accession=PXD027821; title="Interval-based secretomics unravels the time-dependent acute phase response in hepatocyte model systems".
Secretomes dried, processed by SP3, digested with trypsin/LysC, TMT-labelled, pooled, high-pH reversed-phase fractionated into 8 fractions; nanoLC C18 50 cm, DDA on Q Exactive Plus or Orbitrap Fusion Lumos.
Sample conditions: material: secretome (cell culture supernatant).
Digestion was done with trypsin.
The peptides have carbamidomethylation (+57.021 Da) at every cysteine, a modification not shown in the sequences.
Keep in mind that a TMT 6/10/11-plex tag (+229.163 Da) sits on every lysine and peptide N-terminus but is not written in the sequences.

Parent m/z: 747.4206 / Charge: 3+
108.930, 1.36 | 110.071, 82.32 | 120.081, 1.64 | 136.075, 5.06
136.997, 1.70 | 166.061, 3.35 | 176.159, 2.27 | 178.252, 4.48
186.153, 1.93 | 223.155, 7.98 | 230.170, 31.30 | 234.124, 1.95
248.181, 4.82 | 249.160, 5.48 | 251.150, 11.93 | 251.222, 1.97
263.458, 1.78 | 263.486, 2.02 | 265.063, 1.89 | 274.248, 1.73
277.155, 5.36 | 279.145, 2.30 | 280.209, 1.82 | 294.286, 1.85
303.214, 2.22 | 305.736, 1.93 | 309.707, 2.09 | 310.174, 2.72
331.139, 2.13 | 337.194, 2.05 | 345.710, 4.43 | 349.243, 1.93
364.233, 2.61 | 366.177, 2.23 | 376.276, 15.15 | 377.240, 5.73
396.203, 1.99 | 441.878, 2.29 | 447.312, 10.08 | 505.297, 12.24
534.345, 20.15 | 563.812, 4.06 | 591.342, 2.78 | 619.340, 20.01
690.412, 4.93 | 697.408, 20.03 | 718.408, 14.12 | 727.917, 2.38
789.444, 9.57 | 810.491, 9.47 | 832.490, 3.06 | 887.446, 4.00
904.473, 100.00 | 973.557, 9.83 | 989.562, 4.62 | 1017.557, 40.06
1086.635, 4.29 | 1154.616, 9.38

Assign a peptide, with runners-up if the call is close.
FQNVADLHLYLYSAK (prob. 99%)

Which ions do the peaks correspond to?
110.071 Imm-H; 120.081 Imm-F; 136.075 Imm-Y; 223.155 int(LH-CO); 230.170 intact tag; 249.160 int(LY-CO); 251.150 int(LH); 277.155 int(LY); 349.243 a1; 364.233 int(LHL); 366.177 int(DLH); 376.276 y1; 377.240 b1; 447.312 y2; 505.297 b2; 534.345 y3; 591.342 a3; 619.340 b3; 690.412 a4; 697.408 y4; 718.408 b4; 789.444 b5; 810.491 y5; 887.446 b6-NH3; 904.473 b6; 973.557 y6; 989.562 a7; 1017.557 b7; 1086.635 y7; 1154.616 b8

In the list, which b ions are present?
b1, b2, b3, b4, b5, b6, b7 and b8.

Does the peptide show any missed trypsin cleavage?
None.

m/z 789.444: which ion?
The m/z 789.444 peak is b5, meaning the first 5 residues (FQNVA), charge 1+.